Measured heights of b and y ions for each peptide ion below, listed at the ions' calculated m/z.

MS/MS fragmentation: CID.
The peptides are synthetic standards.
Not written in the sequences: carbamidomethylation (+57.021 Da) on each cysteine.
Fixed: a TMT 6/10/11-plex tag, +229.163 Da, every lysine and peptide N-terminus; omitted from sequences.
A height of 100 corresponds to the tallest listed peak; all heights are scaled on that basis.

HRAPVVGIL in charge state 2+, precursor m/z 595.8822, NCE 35
473.79 100 b7^2+, 530.33 100 b8^2+, 445.28 27 b6^2+, 946.58 21 b7
395.75 15 b5^2+, 790.49 6 b5, 824.54 6 y8, 889.56 6 b6
523.33 5 b2, 367.23 4 b1, 346.21 2 b4^2+, 1059.66 2 b8
245.19 1 y2, 401.28 1 y4, 668.43 1 y7

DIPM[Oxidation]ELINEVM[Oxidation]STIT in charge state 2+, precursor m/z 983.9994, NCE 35
1057.58 100 b7, 458.28 36 b2, 910.42 36 y8, 1300.67 36 b9
1399.73 36 b10, 944.50 27 b6, 1509.72 27 y13, 1171.62 18 b8
345.20 9 b1, 667.33 9 y6, 831.41 9 b5

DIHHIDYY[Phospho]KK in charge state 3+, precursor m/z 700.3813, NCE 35
570.32 100 y4^2+, 960.51 75 b6, 595.34 38 b3, 345.20 33 b1
732.40 28 b4, 877.97 26 y9^2+, 627.83 25 y5^2+, 821.43 25 y8^2+
752.90 23 y7^2+, 845.48 22 b5, 458.28 19 b2, 683.81 19 b8^2+
862.43 16 b9^2+, 480.76 14 b6^2+, 376.28 12 y1, 733.53 12 y2
366.70 8 b4^2+, 1139.63 8 y4, 367.27 6 y2^2+, 976.56 6 y3
1254.65 5 y5, 488.79 4 y3^2+, 423.25 3 b5^2+, 562.29 3 b7^2+
1123.57 2 b7, 1367.74 2 y6

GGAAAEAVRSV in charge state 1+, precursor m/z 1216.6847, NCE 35
757.40 100 b7, 686.37 96 b6, 856.47 78 b8, 1012.57 54 b9
486.29 36 b4, 531.32 35 y5, 557.32 35 b5, 1099.61 22 b10
415.25 18 b3, 873.48 18 y9, 930.50 9 y10, 802.44 6 y8
731.40 5 y7, 344.21 3 b2, 660.37 3 y6, 460.29 2 y4
361.22 1 y3